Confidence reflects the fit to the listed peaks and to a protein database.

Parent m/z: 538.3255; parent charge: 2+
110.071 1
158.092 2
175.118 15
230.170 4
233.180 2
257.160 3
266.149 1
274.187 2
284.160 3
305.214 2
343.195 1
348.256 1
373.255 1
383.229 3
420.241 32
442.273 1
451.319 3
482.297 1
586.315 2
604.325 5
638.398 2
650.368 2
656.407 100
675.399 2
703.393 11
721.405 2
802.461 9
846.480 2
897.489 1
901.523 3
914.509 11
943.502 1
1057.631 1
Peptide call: (+304.21)-DPSVVVR 98%
Calculated monoisotopic mass: 1074.6358 Da; Precursor error: +0.6 ppm; Bonds covered: 5 of 6; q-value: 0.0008; Organism: Mus musculus
Ions assigned:
mz,ion
158.092,y1-NH3+
175.118,y1+
257.160,y2-NH3+
266.149,int. PSV-H2O
274.187,y2+
284.160,int. PSV
305.214,intact tag
373.255,y3+
383.229,int. PSVV
420.241,b1+
482.297,int. PSVVV
586.315,b3-H2O+
604.325,b3+
638.398,y6-H2O+
656.407,y6+
675.399,a4+
703.393,b4+
802.461,b5+
901.523,b6+

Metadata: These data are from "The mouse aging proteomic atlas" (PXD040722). Sample source (organism): Mus musculus. The sample: strain: C57BL/6J; genotype: wild type; mixed in run: ages 6, 15, 24 and 30 months. The proteins had been digested by trypsin. Data acquired on Orbitrap Fusion Lumos.